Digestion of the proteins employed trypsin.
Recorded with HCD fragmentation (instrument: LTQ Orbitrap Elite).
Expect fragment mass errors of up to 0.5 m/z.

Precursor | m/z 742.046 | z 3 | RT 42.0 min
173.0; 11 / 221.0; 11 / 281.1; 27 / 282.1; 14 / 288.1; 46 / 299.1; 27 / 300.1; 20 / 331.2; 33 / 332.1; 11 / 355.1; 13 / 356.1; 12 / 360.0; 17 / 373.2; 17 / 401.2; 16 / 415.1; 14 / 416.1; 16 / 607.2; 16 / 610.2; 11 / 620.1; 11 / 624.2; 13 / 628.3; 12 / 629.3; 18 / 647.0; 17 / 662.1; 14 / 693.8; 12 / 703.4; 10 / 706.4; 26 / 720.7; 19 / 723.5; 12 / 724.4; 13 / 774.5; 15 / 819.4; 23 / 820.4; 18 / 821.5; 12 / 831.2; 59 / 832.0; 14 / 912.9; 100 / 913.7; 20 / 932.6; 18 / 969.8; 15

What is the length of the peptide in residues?
Residues: 19.

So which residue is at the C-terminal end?
K, lysine.

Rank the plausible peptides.
DGDLYNTRTQQIIVFEPSK
Confidence: 99%

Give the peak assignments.
912.9	y15++
831.2	y14++
288.1	b3
331.2	y3
706.4	y6
819.4	y7
932.6	y8
373.2	a4
647.0	b11++
607.2	y5
401.2	b4
723.5	y12++
173.0	b2
703.4	b12++

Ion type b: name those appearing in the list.
b2, b3, b4, b11 and b12.